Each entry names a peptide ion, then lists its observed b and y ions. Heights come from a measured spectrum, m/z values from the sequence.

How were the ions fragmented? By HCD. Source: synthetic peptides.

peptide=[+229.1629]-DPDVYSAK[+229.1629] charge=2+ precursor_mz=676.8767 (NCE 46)
(345.1971 999) [b1],(557.2769 939) [b3],(376.2757 320) [y1],(534.3448 270) [y3],(447.3128 180) [y2],(697.4082 180) [y4],(656.3453 130) [b4],(1008.5563 110) [y7],(796.4766 100) [y5],(819.4086 70) [b5]
(442.2499 40) [b2],(906.4406 30) [b6],(911.5035 30) [y6]

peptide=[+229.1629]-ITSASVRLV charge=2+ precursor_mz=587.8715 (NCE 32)
(472.7899 999) [b7(2+)],(832.4887 618) [y8],(343.2543 436) [b1],(689.4031 291) [b5],(529.3320 272) [b8(2+)],(602.3711 164) [b4],(731.4410 145) [y7],(231.1703 127) [y2],(788.4716 127) [b6],(573.3719 109) [y5]
(444.3019 91) [b2],(531.3340 91) [b3],(644.4090 54) [y6],(387.2714 36) [y3]

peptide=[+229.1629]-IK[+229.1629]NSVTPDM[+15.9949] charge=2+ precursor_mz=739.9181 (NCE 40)
(451.2972 999) [b4(2+)],(551.3552 919) [b6(2+)],(500.8314 869) [b5(2+)],(378.1329 649) [y3],(281.0802 480) [y2],(657.3951 440) [b8(2+)],(901.5871 320) [b4],(166.0532 260) [y1],(1000.6555 260) [b5],(814.5551 190) [b3]
(343.2543 160) [b1],(1101.7032 150) [b6],(479.1806 110) [y4],(700.5121 110) [b2],(599.8817 10) [b7(2+)]

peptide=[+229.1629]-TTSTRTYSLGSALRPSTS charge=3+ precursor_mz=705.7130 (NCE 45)
(692.8671 999) [b11(2+)],(875.4581 739) [y9],(519.2976 659) [b3],(391.1823 639) [y4],(331.2179 509) [b1],(432.2656 500) [b2],(728.3857 480) [b12(2+)],(649.3511 400) [b10(2+)],(620.3453 390) [b4],(1075.5742 390) [y11]
(988.5422 370) [y10],(564.2983 290) [b8(2+)],(207.0975 280) [y2],(388.7268 250) [b5(2+)],(547.2834 220) [y5],(818.4366 220) [y8],(1339.6852 160) [y13],(660.3675 140) [y6],(784.9277 130) [b13(2+)],(1238.6376 130) [y12]
(294.1296 120) [y3],(106.0499 100) [y1],(620.8404 90) [b9(2+)],(439.2507 60) [b6(2+)],(520.7823 60) [b7(2+)]

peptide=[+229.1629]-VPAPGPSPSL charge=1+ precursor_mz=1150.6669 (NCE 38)
(329.2386 999) [b1],(654.3457 989) [y7],(316.1867 849) [y3],(497.3285 410) [b3],(426.2914 220) [b2],(500.2715 200) [y5],(557.2930 130) [y6],(403.2187 100) [y4],(725.3828 90) [y8],(219.1339 60) [y2]
(651.4027 60) [b5],(822.4356 50) [y9],(835.4875 20) [b7],(594.3813 10) [b4]

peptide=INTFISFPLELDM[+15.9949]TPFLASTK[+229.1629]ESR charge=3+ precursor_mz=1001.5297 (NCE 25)
(1090.5771 999) [y17(2+)],(1207.6273 454) [y19(2+)],(476.2504 303) [b4],(329.1819 212) [b3],(1164.1113 212) [y18(2+)],(228.1343 182) [b2],(589.3344 121) [b5],(823.4349 91) [b7],(864.4454 91) [y13(2+)],(1264.1694 91) [y20(2+)]
(682.8904 61) [y10(2+)],(806.9319 61) [y12(2+)],(985.5087 61) [y15(2+)],(262.1510 30) [y2],(676.3665 30) [b6],(733.4142 30) [y11(2+)],(920.4876 30) [b8],(920.9874 30) [y14(2+)],(936.5312 30) [y6],(1364.7736 30) [y10]

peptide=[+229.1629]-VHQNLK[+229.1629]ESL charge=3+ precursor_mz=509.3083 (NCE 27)
(354.7032 999) [b4(2+)],(466.2975 820) [b2],(297.6817 464) [b3(2+)],(411.2452 410) [b5(2+)],(705.4344 375) [y4],(589.8741 357) [b6(2+)],(530.8137 143) [y7(2+)],(818.5185 143) [y5],(932.5614 143) [y6],(654.3954 107) [b7(2+)]
(219.1339 89) [y2],(329.2386 89) [b1],(132.1019 71) [y1],(233.6524 71) [b2(2+)],(594.3561 71) [b3],(348.1765 54) [y3],(708.3990 36) [b4],(110.0706 18) [Imm-H],(466.7843 18) [y6(2+)],(599.3431 18) [y8(2+)]
(697.9114 18) [b8(2+)]

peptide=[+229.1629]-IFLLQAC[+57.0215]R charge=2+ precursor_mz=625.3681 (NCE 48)
(490.3227 999) [b2],(603.4067 929) [b3],(343.2543 769) [b1],(175.1190 569) [y1],(716.4908 290) [b4],(907.4818 200) [y7],(335.1496 160) [y2],(406.1867 100) [y3],(534.2453 100) [y4],(647.3293 90) [y5]
(844.5494 70) [b5],(760.4134 50) [y6]

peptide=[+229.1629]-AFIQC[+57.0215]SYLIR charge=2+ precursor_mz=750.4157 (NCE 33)
(175.1190 999) [y1],(301.2073 779) [b1],(448.2757 559) [b2],(561.3598 330) [b3],(1199.6241 250) [y9],(689.4184 220) [b4],(939.4717 210) [y7],(1099.5444 200) [b7],(1052.5558 180) [y8],(1212.6284 170) [b8]
(936.4811 150) [b6],(811.4131 130) [y6],(288.2030 90) [y2],(1325.7125 90) [b9],(651.3824 80) [y5],(849.4490 80) [b5],(401.2871 70) [y3],(564.3504 50) [y4]

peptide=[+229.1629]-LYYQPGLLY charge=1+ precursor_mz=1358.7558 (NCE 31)
(797.4395 999) [b4],(669.3809 569) [b3],(506.3176 410) [b2],(343.2543 230) [b1],(1064.5978 220) [b7],(951.5137 170) [b6],(1177.6819 140) [b8],(562.3235 100) [y5],(894.4922 20) [b5],(295.1652 10) [y2]

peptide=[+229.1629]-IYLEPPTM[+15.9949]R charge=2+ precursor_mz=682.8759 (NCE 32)
(748.4443 999) [b4],(343.2543 340) [b1],(617.3076 330) [y5],(619.4017 210) [b3],(506.3176 200) [b2],(175.1190 140) [y1],(1022.4976 80) [y8],(845.4970 40) [b5],(859.4342 40) [y7],(1043.5974 40) [b7]
(746.3502 20) [y6],(1190.6328 10) [b8]

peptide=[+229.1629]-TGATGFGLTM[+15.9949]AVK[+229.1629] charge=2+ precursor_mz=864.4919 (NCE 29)
(376.2757 999) [y1],(459.2765 500) [b3],(331.2179 250) [b1],(475.3441 250) [y2],(546.3813 250) [y3],(560.3242 250) [b4],(764.4140 250) [b6],(934.5195 250) [b8]